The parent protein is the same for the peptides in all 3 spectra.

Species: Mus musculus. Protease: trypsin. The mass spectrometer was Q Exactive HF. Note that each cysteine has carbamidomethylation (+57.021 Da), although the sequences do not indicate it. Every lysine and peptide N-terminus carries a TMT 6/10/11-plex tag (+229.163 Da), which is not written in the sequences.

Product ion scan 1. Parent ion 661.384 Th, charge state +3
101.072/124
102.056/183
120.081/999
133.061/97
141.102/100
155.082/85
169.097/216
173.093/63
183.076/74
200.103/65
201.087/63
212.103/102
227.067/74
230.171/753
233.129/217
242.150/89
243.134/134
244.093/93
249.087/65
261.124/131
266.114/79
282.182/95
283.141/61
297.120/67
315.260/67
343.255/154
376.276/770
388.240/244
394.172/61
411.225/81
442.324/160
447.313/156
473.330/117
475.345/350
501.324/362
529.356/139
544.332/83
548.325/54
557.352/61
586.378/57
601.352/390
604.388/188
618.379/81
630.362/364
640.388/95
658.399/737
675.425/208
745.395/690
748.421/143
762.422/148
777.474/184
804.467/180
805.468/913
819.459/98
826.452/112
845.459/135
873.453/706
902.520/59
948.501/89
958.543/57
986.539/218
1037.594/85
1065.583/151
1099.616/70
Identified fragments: y1 376.276; y2 475.345; y3 604.388; y4 675.425; y5 804.467; b1 343.255; b2 442.324; b3 529.356; b4 658.399; b5 805.468; b6 902.520; b7 1065.583; y3-H2O 586.378; b4-H2O 640.388; a1 315.260; a5 777.474; a7 1037.594; EA-CO internal 173.093; EA-H2O internal 183.076; EA internal 201.087; PY-CO internal 233.129; IE internal 243.134; PY internal 261.124; imm. E 102.056; imm. F 120.081; tag ion 230.171
Best hit: LVSEFPYIEAEVK (firm)

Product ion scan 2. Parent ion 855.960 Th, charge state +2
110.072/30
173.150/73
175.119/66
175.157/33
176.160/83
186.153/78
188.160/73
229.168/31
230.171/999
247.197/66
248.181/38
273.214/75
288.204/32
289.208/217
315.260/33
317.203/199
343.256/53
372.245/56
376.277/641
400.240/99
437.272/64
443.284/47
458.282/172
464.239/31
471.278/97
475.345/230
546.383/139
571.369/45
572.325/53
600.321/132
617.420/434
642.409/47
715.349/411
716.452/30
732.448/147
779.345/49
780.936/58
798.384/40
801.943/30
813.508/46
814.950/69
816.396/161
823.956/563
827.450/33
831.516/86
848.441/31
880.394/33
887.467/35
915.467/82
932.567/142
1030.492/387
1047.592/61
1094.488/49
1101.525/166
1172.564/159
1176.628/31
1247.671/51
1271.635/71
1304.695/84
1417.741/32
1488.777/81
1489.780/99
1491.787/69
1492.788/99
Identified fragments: y1 376.277; y2 475.345; y3 546.383; y4 617.420; y5 732.448; y6 831.516; y7 932.567; y8 1047.592; y9 1176.628; y10 1247.671; b1 317.203; b2 464.239; b5 779.345; b6 880.394; b8 1094.488; y6-H2O 813.508; b2-CH4SO 400.240; b3-CH4SO 471.278; b4-CH4SO 600.321; b5-CH4SO 715.349; b6-CH4SO 816.396; b7-CH4SO 915.467; b8-CH4SO 1030.492; b9-CH4SO 1101.525; b10-CH4SO 1172.564; b11-CH4SO 1271.635; a1 289.208; precursor-CH4SO++ 823.956; tag ion 230.171
Best hit: SM[Oxidation]AEDTVDAAVK (firm)

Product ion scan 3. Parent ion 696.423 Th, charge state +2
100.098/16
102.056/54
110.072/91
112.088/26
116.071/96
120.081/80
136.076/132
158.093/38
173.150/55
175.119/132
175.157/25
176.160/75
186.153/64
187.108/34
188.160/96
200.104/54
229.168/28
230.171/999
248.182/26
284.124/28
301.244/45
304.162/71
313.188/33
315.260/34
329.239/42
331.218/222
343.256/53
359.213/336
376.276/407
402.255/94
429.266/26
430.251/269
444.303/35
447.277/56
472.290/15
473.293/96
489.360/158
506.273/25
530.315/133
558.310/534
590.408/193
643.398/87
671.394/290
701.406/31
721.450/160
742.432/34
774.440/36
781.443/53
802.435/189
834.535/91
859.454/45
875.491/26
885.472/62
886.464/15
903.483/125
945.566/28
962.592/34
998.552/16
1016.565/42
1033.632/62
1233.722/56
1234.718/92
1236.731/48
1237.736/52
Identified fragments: y1 376.276; y2 489.360; y3 590.408; y4 721.450; y5 834.535; y6 962.592; y7 1033.632; b1 359.213; b2 430.251; b3 558.310; b4 671.394; b5 802.435; b6 903.483; b7 1016.565; y6-NH3 945.566; b6-H2O 885.472; b6-NH3 886.464; b7-H2O 998.552; a1 331.218; a2 402.255; a3 530.315; a4 643.398; a5 774.440; a6 875.491; AQ internal 200.104; AQL internal 313.188; imm. E 102.056; tag ion 230.171
Best hit: EAQLMTLK (firm)

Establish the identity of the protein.
Glycerol-3-phosphate dehydrogenase, mitochondrial (Gpd2, Q64521).

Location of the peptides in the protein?
EAQLMTLK (58-65), SMAEDTVDAAVK (442-453), LVSEFPYIEAEVK (526-538).

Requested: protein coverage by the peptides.
A total of 33 of 727 residues (5%).